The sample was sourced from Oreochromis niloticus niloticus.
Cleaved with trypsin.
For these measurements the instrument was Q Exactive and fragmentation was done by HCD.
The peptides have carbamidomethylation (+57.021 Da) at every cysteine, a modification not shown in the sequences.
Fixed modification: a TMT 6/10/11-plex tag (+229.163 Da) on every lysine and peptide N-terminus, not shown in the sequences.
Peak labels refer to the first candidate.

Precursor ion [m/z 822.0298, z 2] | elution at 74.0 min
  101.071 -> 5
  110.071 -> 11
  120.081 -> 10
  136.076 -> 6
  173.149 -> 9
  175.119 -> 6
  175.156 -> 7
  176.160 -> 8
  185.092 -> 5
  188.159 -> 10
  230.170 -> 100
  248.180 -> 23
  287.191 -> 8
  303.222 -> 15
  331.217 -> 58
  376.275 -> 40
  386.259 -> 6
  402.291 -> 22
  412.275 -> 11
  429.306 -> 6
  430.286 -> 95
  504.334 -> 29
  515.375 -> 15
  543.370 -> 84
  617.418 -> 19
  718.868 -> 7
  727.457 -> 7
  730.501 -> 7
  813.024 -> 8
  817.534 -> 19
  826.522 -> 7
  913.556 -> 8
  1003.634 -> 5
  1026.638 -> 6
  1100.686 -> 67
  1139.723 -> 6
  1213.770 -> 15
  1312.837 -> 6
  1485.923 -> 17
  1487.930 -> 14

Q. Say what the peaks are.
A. 230.170 tag ion, 430.286 b2, 543.370 b3, 1100.686 y8, 331.217 b1, 376.275 y1, 504.334 y2, 402.291 a2, 817.534 y5, 617.418 y3, 303.222 a1, 1213.770 y9, 515.375 a3, 412.275 b2-H2O, 913.556 b7, 813.024 precursor-H2O²⁺, 730.501 y4, 727.457 b5, 826.522 b6, 1026.638 b8, 1312.837 y10, 1139.723 b9, 1003.634 y7, 185.092 internal PS, 101.071 Imm-Q

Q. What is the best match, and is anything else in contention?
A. TVLPSVSLLQK
Confidence: confident, 99%

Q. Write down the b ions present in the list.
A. b1, b2, b3, b5, b6, b7, b8 and b9.

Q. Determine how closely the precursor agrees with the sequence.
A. The error is +0.9 ppm, given a calculated m/z of 822.0290.

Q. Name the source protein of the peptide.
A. Class I histocompatibility antigen, F10 alpha chain (LOC102078978, A0A669BP53), residues 197 to 207; it is shared, with other genes numbering 27.

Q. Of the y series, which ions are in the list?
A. y1, y2, y3, y4, y5, y7, y8, y9 and y10.